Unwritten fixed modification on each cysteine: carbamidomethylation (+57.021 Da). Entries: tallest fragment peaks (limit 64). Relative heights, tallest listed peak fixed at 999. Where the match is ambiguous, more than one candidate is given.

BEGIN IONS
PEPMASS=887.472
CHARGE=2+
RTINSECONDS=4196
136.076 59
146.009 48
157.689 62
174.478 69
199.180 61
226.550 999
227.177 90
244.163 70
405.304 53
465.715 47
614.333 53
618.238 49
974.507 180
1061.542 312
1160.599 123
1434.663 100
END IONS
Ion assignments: a2 = 199.180, b2 = 227.177, b5 = 614.333, y9 = 974.507, y10 = 1061.542, y11 = 1160.599, y13 = 1434.663
Candidates:
  LLLNCVSGPQTTAMLR, 90%
Molecular formula: C75H132N22O23S2 | Theoretical neutral mass: 1772.9277 Da | Matched intensity: 39% | Backbone bonds with an ion: 5 of 15 | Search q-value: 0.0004 | Residues the ladder does not order: N4-C5, G8-R16

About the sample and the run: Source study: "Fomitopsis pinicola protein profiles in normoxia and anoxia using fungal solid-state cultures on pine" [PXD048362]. Species of origin: Fomitopsis pinicola. Shotgun proteomics compared the brown-rot fungus Fomitopsis pinicola grown in solid-state culture on pine wood under normoxia (air) and anoxia (nitrogen). The aim was to characterise the molecular changes, including wood-degrading enzymes, induced by each atmosphere. The proteins were cleaved with trypsin. The data come from Orbitrap Exploris 480.